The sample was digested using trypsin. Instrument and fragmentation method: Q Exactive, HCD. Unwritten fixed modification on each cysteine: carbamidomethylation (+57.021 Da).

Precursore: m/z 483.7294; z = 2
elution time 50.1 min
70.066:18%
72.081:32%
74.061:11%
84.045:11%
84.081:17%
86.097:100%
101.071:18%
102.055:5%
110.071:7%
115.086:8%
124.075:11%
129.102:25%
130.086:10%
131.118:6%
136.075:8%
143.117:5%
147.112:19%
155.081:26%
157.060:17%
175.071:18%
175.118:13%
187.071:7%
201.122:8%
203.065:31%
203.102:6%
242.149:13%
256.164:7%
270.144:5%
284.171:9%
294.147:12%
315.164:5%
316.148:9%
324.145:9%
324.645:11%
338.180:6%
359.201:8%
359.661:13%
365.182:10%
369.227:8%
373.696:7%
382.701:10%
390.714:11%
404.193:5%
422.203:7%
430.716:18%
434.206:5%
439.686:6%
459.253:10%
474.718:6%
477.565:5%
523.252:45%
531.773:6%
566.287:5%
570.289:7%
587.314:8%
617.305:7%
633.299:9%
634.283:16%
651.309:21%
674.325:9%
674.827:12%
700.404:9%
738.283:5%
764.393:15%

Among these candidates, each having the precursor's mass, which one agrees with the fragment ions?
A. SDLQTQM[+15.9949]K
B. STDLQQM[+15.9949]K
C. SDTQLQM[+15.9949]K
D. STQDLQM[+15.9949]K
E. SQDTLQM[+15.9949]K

The answer is A.

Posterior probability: 0.99
Peak assignments: 74.061 (imm. T) | 84.045 (imm. Q-NH3) | 84.081 (imm. K-NH3) | 86.097 (imm. L/I) | 101.071 (imm. Q) | 129.102 (y1-H2O) | 130.086 (y1-NH3) | 147.112 (y1) | 175.071 (a2) | 203.065 (b2) | 242.149 (internal LQ) | 294.147 (y2) | 316.148 (b3) | 373.696 (y6-H2O(2+)) | 382.701 (y6(2+)) | 404.193 (y3-H2O) | 422.203 (y3) | 459.253 (y4-CH4SO) | 523.252 (y4) | 587.314 (y5-CH4SO) | 633.299 (y5-H2O) | 634.283 (y5-NH3) | 651.309 (y5) | 764.393 (y6)